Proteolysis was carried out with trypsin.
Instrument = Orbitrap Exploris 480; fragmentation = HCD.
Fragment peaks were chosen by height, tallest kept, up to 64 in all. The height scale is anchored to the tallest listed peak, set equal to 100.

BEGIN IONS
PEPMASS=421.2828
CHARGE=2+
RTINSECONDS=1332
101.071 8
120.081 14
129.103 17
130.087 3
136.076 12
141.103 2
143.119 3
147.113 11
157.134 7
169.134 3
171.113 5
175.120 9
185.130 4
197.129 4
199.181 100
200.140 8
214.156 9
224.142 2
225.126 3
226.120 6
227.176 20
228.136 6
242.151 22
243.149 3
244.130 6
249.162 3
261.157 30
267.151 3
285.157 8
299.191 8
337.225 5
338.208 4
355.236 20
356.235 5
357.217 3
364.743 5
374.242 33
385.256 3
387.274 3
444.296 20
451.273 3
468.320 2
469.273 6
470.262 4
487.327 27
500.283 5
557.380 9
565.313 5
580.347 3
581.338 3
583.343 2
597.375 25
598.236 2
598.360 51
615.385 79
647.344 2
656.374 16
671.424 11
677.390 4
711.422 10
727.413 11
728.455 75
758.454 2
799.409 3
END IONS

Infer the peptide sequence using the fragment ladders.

At charge 2+, a precursor m/z of 421.2828 gives a neutral mass of 840.551 Da.

From a start of water plus a proton (19.018), the y ions read from the C-terminal end:
y1 147.113: +128.095 = K
y2 261.157: +114.044 = N
y3 374.242: +113.085 = L/I
y4 487.327: +113.085 = L/I
y5 615.385: +128.058 = Q
Spacing between the final y ion and MH+: 226.17 = a gap consistent with L/I + L/I

b series | from N-terminus | start H+ (1.007):
b2 227.176: +226.169 = a gap consistent with L/I + L/I
b3 355.236: +128.060 = Q
b4 468.320: +113.084 = L/I
From the last b ion to the whole peptide (MH+, less water): 355.23 = a gap of unknown composition

From these steps alone: <226.169>QLLNK. L is written for L/I.

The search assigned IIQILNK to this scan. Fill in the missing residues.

II accounts for the 226.169 gap (calc. 226.168).
Its calculated mass is 840.543 Da, and the precursor gives 840.551.

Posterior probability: 99%
Annotation:
m/z 101.071: immonium Q
m/z 129.103: y1-H2O
m/z 130.087: y1-NH3
m/z 147.113: y1
m/z 199.181: a2
m/z 200.140: int(LN-CO)
m/z 227.176: b2
m/z 228.136: int(LN)
m/z 243.149: y2-H2O
m/z 244.130: y2-NH3
m/z 261.157: y2
m/z 337.225: b3-H2O
m/z 338.208: b3-NH3
m/z 355.236: b3
m/z 357.217: y3-NH3
m/z 364.743: y6++
m/z 374.242: y3
m/z 468.320: b4
m/z 487.327: y4
m/z 598.360: y5-NH3
m/z 615.385: y5
Likely interfering peptide: IAGVDLPR (2+, m/z 420.75): y1 175.120, b2 185.130, b3 242.151, y3 385.256, y4 500.283, y6 656.374, y7 727.413